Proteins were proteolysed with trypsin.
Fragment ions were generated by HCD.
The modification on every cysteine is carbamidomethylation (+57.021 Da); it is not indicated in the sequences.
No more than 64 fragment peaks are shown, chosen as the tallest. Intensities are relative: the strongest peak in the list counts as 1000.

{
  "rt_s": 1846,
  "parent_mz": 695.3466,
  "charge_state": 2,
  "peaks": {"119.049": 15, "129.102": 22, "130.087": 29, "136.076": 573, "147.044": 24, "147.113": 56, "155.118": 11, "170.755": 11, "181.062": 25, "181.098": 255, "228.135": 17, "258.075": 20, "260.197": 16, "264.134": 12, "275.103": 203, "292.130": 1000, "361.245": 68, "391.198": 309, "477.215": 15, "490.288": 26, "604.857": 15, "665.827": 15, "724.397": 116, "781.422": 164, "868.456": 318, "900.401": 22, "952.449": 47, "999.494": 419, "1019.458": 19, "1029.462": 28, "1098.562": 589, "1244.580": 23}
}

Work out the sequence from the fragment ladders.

For precursor m/z 695.3466 and charge 2+: neutral mass 1388.679 Da.

Take water plus a proton (19.018) as the start and read the y series from the C-terminus:
y1 147.113: +128.095 = K
y2 260.197: +113.084 = L/I
y3 361.245: +101.048 = T
y4 490.288: +129.043 = E
y6 724.397: +234.109 = a gap consistent with A + Y, or F + S, or H + P
y7 781.422: +57.025 = G
y8 868.456: +87.034 = S
y9 999.494: +131.038 = M
y10 1098.562: +99.068 = V
Subtracting the last y ion from MH+: 291.12 = a gap consistent with Q + Y

b series (read from the N-terminus; start 1.007, a proton):
b2 292.130: +291.123 = a gap consistent with Q + Y
b3 391.198: +99.068 = V
b? 900.401: +509.203 = a gap of unknown composition

Reading, N- to C-terminus: <gap 291.123>VMSG<gap 234.109>ETLK (unresolved stretches are given as masses). I and L are not distinguished.

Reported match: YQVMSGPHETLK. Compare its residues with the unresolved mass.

Gap 291.123 -> YQ (291.122)
Gap 234.109 -> PH (234.112)
Whole peptide: calculated 1388.676 Da, measured 1388.679.

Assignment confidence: 0.99
Marked peaks: 147.11 -> y1; 260.20 -> y2; 361.25 -> y3; 490.29 -> y4; 724.40 -> y6; 781.42 -> y7; 868.46 -> y8; 999.49 -> y9; 1098.56 -> y10; 292.13 -> b2; 391.20 -> b3; 900.40 -> b8; 129.10 -> y1-H2O; 130.09 -> y1-NH3; 275.10 -> b2-NH3; 264.13 -> a2; 228.14 -> QV internal; 136.08 -> immonium Y